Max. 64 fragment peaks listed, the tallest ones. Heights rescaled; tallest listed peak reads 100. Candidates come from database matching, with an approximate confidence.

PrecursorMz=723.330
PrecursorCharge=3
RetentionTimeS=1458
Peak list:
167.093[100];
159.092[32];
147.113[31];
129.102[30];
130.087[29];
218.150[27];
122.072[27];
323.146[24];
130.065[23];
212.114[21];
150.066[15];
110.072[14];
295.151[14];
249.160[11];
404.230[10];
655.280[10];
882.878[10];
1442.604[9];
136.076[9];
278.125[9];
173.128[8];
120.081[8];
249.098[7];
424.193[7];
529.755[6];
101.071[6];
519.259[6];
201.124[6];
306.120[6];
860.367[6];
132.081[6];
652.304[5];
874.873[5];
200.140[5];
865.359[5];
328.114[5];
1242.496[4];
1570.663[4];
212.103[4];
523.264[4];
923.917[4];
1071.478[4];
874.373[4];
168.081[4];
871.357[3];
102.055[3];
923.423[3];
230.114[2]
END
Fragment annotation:
  147.11 y1
  218.15 y2
  404.23 y3
  519.26 y4
  529.76 y9++
  923.42 y16++
  323.15 b2
  424.19 b3
  523.26 b4
  652.30 b5
  882.88 b15++
  129.10 y1-H2O
  130.09 y1-NH3
  200.14 y2-H2O
  201.12 y2-NH3
  306.12 b2-NH3
  874.37 b15-NH3++
  167.09 a1
  295.15 a2
  212.10 NP internal
  230.11 QT internal
  328.11 PDD internal
  101.07 Imm-Q
  102.06 Imm-E
  110.07 Imm-H
  159.09 Imm-W
  874.87 b15-NH3++ 13C
ID: [Carbamidomethyl]-HQTVEQNTDGRNPDDWAK
Confidence: 45%
Other contenders: H[Carbamidomethyl]QTVEQNTDGRNPDDWAK, 30%; something else, 25%
Observed mass: 2166.968 Da

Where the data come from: The sample material stems from Equus caballus. Experimental condition: material: synovial fluid; extract: native (no depletion). Digestion enzyme: trypsin. Instrument = Q Exactive.